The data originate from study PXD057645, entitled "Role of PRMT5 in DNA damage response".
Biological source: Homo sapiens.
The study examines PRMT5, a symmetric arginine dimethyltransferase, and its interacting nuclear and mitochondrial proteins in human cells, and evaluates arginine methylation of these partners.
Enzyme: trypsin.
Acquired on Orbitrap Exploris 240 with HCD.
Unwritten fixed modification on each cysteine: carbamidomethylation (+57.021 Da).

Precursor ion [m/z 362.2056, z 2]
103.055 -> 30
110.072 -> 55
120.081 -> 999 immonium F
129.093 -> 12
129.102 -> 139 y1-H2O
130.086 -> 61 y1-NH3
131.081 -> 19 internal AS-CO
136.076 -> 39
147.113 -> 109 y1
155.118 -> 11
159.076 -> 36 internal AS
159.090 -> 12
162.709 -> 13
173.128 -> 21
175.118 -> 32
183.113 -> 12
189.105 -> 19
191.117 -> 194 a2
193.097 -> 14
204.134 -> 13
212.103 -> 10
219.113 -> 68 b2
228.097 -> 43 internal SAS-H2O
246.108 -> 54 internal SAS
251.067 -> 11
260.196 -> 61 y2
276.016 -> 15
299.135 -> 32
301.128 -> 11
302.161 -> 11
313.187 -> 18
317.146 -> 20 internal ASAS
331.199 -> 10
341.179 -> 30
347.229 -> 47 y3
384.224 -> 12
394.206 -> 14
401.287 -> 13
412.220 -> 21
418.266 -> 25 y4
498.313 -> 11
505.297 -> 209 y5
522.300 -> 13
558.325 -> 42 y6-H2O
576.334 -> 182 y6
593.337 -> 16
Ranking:
- FASASIK, 95%
Mods: none; Molecular formula: C33H54N8O10; Calculated monoisotopic mass: 722.3963 Da; Error: +0.5 ppm; Matched intensity: 81%; Bond coverage: 6 of 6; Neutral mass: 722.397 Da; Stretches of unproven order: none